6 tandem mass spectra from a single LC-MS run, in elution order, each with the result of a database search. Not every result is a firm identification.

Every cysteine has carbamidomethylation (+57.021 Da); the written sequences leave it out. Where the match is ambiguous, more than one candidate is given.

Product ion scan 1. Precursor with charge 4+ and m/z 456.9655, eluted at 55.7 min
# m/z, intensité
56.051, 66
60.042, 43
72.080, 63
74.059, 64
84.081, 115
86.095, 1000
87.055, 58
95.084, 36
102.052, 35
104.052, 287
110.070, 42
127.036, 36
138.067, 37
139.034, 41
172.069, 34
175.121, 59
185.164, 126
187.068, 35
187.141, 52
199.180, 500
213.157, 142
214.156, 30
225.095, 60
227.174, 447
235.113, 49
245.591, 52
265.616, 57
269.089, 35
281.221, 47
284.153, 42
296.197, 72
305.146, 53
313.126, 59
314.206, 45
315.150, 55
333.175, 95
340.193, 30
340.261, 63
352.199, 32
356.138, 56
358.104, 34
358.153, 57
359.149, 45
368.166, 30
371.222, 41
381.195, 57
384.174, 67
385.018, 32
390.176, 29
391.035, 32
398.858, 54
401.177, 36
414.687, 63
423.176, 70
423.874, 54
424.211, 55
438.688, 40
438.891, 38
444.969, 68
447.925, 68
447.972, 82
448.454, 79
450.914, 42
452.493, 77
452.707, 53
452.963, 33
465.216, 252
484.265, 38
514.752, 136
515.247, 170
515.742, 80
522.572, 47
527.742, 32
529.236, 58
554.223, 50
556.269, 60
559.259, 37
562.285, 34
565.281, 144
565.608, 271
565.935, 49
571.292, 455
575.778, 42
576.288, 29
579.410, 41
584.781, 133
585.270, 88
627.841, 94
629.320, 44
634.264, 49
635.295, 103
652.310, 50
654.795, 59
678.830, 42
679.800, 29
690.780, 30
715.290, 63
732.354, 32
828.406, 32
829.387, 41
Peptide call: none found

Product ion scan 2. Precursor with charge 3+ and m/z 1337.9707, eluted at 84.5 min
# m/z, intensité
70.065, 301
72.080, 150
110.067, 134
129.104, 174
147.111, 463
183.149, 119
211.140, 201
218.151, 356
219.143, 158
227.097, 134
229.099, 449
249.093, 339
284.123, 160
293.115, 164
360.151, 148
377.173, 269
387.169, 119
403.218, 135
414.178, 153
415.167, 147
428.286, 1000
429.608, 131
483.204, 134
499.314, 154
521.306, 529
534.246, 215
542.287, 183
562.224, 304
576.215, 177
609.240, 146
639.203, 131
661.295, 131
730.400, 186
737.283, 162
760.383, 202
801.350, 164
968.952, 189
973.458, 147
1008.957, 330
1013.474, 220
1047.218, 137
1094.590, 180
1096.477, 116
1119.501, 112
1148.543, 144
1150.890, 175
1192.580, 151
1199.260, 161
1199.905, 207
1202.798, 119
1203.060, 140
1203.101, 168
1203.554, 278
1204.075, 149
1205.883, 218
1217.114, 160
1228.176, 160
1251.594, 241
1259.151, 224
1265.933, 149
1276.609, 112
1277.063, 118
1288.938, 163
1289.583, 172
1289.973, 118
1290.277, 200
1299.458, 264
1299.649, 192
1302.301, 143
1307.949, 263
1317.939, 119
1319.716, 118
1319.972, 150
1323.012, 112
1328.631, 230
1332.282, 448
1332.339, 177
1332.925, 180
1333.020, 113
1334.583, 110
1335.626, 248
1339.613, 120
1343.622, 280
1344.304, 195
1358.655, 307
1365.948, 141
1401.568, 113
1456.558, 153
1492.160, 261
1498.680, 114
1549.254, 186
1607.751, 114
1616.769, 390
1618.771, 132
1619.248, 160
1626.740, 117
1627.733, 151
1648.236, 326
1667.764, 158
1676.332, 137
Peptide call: DAPMFVVGVNEHEYKPELDIVSNASCTTNCLAPLAK and a sodium ion in place of a proton (+21.982 Da), position not fixed by the fragments
ID confidence: 40%
Peak assignments:
70.07	imm(P)
72.08	imm(V)
147.11	y1
218.15	y2
284.12	b3
360.15	int. SNAS
387.17	a4
415.17	b4
428.29	y4
499.31	y5
562.22	b5
661.30	b6
760.38	b7
1013.47	b10-NH3
1148.54	y21^2
1203.06	b21^2
1203.55	b21^2 13C
1204.08	y22-NH3^2
1332.28	prec-NH3^3
1335.63	y12
1358.66	y24^2
1607.75	y15
1626.74	y29^2
1667.76	y30-NH3^2
1676.33	y30^2

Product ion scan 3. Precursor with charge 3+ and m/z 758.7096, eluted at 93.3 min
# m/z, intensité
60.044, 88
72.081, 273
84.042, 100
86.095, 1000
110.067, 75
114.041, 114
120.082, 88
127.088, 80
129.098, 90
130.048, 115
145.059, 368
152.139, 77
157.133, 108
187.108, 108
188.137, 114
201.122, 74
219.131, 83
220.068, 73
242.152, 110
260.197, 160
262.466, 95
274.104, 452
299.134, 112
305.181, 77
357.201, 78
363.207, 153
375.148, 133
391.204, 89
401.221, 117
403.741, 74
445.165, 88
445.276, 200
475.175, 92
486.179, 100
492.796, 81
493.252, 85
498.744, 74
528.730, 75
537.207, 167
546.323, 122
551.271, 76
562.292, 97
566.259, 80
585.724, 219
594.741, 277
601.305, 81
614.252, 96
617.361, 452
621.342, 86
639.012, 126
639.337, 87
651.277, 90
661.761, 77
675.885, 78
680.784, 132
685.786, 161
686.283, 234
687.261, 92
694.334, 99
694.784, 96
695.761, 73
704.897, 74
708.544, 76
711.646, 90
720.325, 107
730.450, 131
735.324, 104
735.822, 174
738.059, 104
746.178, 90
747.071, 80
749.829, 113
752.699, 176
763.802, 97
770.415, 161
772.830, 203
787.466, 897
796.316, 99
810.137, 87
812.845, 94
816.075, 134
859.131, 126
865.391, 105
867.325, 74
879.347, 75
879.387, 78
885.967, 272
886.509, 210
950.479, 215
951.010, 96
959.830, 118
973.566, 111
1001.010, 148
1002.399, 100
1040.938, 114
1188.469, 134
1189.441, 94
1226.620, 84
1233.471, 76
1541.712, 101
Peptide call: SGETEDTFIADLSVGLATGQIK and a sodium ion in place of a proton (+21.982 Da), position not fixed by the fragments
ID confidence: 90%
Peak assignments:
60.04	a1
72.08	imm(V)
86.10	imm(L/I)
120.08	imm(F)
145.06	b2
187.11	int. SV
201.12	int. LS
242.15	int. QI
260.20	y2
274.10	b3
375.15	b4
445.28	y4
486.18	b5-H2O
546.32	y5
617.36	y6
639.34	y13-NH3^2
730.45	y7
752.70	prec-H2O^3
787.47	y8
867.33	b8
885.97	y17^2
950.48	y18^2
973.57	y10
1001.01	y19^2
1188.47	b11

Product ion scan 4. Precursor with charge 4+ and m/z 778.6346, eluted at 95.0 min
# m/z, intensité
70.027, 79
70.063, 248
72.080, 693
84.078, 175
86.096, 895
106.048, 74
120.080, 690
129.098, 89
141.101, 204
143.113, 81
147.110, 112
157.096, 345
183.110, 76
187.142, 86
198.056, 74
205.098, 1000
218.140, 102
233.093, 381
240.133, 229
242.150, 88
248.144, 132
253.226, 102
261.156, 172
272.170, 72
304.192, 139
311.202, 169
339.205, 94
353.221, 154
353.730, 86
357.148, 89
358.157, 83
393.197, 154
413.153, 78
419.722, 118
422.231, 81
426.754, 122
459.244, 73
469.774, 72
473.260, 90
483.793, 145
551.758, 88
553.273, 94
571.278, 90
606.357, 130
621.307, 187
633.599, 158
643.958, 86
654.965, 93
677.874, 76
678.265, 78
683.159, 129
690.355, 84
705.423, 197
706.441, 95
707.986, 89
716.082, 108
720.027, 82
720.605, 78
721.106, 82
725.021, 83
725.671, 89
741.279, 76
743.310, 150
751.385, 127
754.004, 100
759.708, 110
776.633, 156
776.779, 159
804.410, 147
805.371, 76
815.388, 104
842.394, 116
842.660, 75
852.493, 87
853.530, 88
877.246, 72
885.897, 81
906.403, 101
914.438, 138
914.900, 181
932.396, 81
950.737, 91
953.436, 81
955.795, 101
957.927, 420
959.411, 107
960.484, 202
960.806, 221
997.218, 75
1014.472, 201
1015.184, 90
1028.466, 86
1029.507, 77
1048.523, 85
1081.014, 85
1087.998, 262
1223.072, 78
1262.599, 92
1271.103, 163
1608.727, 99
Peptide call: TMPAAVPAVVFLSGGQSEEEATLNLNAMNK with a sodium ion in place of a proton (+21.982 Da); the site is not settled
ID confidence: 40%
Peak assignments:
70.06	imm(P)
72.08	imm(V)
86.10	imm(L/I)
120.08	imm(F)
147.11	y1
205.10	a2
233.09	b2
240.13	int. PAA
242.15	int. AAV
261.16	y2
459.24	y8^2
553.27	b6-H2O
690.36	y6
720.61	y28^4
804.41	y7
885.90	y16^2
957.93	y18^2
1014.47	y19^2
1088.00	y20^2
1262.60	y24-NH3^2
1271.10	y24^2

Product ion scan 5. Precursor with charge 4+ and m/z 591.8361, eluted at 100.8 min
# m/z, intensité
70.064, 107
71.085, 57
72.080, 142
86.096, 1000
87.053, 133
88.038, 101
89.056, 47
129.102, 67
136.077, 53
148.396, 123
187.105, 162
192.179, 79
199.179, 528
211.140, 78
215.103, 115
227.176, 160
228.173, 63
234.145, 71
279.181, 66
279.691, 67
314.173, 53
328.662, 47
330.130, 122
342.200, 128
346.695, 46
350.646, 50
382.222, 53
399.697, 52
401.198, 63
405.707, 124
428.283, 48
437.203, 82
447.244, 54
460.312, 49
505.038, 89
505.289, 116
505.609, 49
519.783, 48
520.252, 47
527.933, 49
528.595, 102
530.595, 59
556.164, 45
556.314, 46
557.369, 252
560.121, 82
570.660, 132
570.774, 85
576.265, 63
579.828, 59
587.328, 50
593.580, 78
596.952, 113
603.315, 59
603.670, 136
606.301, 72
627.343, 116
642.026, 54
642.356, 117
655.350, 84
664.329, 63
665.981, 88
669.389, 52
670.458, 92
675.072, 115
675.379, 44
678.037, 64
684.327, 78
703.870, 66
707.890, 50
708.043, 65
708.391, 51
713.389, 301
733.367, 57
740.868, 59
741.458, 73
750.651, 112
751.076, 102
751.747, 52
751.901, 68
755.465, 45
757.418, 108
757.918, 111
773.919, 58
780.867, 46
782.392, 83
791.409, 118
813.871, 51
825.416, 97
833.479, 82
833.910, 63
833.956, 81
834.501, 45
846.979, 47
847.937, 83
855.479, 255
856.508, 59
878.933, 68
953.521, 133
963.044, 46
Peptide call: none found

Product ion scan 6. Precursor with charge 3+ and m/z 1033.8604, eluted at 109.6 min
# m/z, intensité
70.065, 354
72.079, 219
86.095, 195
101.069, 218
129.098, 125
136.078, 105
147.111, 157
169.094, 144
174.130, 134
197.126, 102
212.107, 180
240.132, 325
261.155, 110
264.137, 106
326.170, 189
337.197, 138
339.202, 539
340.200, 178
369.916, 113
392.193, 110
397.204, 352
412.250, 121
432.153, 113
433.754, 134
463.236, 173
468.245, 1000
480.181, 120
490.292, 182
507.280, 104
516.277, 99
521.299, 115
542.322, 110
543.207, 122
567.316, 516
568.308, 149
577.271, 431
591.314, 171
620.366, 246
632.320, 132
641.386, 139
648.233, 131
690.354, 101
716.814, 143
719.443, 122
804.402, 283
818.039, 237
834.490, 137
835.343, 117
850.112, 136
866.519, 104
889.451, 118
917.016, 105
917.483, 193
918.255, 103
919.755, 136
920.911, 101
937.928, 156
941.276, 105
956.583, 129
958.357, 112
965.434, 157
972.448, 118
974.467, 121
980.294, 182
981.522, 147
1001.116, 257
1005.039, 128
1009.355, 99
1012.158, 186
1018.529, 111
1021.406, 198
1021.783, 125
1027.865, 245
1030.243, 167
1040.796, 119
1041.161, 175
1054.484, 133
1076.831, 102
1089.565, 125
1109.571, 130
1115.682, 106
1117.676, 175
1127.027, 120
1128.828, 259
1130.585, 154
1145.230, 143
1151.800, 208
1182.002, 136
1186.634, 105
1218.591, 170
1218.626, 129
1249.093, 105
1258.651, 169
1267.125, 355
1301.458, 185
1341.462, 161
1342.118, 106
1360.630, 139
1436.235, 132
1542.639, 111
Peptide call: [+27.9949]-TVPAAVPAIVFLSGGQSEEEATLNLNAMNK
ID confidence: 90%
Mods: formylation on the N-terminus; Chemical formula: C135H219N35O46S; Calculated mass: 3098.5594 Da; Stretches of unproven order: T1-V2, A8-E19
Peak assignments:
70.07	imm(P)
72.08	imm(V)
86.10	imm(L/I)
101.07	imm(Q)
147.11	y1
240.13	int. PAA
261.16	y2
326.17	b3
339.20	int. VPAA
392.19	y3
397.20	b4
463.24	y4
468.25	b5
567.32	b6
577.27	y5
690.35	y6
804.40	y7
917.48	y8
937.93	y18-H2O^2
1018.53	y9
1027.87	prec-H2O^3
1089.57	y10
1218.59	y23^2
1218.63	y11
1267.13	y24^2
1436.24	y28^2

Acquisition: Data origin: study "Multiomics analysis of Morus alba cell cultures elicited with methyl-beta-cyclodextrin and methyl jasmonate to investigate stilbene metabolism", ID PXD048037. Material from Morus alba was analysed. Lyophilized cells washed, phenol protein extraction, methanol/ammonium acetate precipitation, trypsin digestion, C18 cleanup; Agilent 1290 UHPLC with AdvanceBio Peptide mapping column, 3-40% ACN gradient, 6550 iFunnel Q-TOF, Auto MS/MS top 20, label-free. Sample conditions: material: suspension culture cells; extract: total protein, phenol extraction, tryptic digest; time: 72 h. Proteolytic enzyme: trypsin. Data were collected with CID fragmentation on 6550 iFunnel Q-TOF LC/MS.